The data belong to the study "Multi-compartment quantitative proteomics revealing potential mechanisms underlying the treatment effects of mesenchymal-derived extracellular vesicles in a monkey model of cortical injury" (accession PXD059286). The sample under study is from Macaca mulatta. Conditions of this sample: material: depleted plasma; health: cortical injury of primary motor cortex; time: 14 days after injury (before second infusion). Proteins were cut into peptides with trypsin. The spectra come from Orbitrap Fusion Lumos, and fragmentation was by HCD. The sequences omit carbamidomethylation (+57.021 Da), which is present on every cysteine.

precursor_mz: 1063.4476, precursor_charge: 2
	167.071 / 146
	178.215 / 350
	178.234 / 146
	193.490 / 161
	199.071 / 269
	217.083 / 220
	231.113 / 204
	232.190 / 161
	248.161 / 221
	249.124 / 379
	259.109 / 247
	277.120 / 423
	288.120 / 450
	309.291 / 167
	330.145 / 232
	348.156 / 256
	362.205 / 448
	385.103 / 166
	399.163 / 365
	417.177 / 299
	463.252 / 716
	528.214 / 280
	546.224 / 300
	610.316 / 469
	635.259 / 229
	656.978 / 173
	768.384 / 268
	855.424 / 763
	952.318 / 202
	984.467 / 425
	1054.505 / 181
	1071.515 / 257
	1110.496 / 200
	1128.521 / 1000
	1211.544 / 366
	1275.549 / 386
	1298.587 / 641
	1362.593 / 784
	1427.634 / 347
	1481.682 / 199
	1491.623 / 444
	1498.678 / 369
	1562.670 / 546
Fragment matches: {"248.161": "y2", "362.205": "y3", "463.252": "y4", "610.316": "y5", "768.384": "y7", "855.424": "y8", "984.467": "y9", "1071.515": "y10", "1128.521": "y11", "1275.549": "y12", "1362.593": "y13", "1491.623": "y14", "1562.670": "y15", "277.120": "b2", "348.156": "b3", "635.259": "b6", "1110.496": "y11-H2O", "1298.587": "y13-CH4SO", "1427.634": "y14-CH4SO", "1498.678": "y15-CH4SO", "259.109": "b2-H2O", "330.145": "b3-H2O", "417.177": "b4-H2O", "546.224": "b5-H2O", "249.124": "a2", "199.071": "internal-SE-H2O", "217.083": "internal-SE", "288.120": "internal-ASE"}
Possible identities:
#1 EFASEAESM(ox)GSESGTFTNTK | 0.99
Formula: C87H132N22O38S; Calculated monoisotopic mass: 2124.8794 Da; Matched intensity: 78%; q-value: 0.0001; Neutral mass: 2124.881 Da; Order not fixed by the main ion series: E1-F2, S4-E5, G14-T15, T19-K20